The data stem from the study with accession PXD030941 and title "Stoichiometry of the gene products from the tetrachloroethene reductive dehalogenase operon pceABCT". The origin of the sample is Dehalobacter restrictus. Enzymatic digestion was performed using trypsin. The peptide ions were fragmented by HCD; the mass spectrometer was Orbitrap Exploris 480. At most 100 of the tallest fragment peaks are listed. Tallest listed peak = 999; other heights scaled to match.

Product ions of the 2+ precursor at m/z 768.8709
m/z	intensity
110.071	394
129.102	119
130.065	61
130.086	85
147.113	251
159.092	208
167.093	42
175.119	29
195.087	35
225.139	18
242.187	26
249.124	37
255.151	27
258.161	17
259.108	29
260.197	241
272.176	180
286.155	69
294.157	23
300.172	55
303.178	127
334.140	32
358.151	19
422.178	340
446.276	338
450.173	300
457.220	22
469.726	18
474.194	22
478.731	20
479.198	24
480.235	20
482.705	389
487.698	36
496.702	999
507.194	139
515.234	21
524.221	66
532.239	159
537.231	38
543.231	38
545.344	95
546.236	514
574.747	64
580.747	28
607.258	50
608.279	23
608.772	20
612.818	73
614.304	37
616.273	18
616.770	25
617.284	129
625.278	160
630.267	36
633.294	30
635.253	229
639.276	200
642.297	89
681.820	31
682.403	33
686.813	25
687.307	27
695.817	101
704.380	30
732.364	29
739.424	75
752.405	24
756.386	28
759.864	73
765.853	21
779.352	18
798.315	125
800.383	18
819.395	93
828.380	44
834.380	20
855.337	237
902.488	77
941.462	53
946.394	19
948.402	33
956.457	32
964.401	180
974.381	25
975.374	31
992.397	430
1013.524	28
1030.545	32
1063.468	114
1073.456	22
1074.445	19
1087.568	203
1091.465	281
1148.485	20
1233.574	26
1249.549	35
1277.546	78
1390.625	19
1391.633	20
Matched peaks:
147.113  y1 +K
260.197  y2 +I
446.276  y3 +W
545.344  y4 +V
682.403  y5 +H
739.424  y6 +G
902.488  y7 +Y
1030.545  y8 +Q
1087.568  y9 +G
612.818  y10^2 +H
450.173  b5
507.194  b6 +G
635.253  b7 +Q
798.315  b8 +Y
855.337  b9 +G
992.397  b10 +H
496.702  b10^2
1091.465  b11 +V
546.236  b11^2
1277.546  b12 +W
639.276  b12^2
1390.625  b13 +I
695.817  b13^2
129.102  y1-H2O
130.086  y1-NH3
242.187  y2-H2O
1013.524  y8-NH3
974.381  b10-H2O
975.374  b10-NH3
487.698  b10-H2O^2
1073.456  b11-H2O
1074.445  b11-NH3
537.231  b11-H2O^2
630.267  b12-H2O^2
686.813  b13-H2O^2
687.307  b13-NH3^2
422.178  a5
479.198  a6
607.258  a7
964.401  a10
1063.468  a11
1249.549  a12
759.864  p-H2O^2
167.093  GH-CO internal
195.087  GH internal
258.161  VW-CO internal
272.176  WI-CO internal
286.155  VW internal
294.157  GHV internal
300.172  WI internal
358.151  YGH internal
457.220  YGHV internal
480.235  GHVW internal
110.071  immonium H
159.092  immonium W
1391.633  b13 isotope
Best hit: (pyro)-QSGGHGQYGHVWIK
Conf.: 99%
Modified residues: cyclisation to pyroglutamate on the N-terminus
Precursor error: +0.2 ppm
Cleavages seen: 10 of 13
Likely co-fragmented peptide: EFGIEHGMM(ox)TTTHSVTNDQR, charge 3, m/z 769.68; its peaks: y1 175.119, y2 303.178, b3 334.140, y5 633.294, y6 732.364, y7 819.395, y8 956.457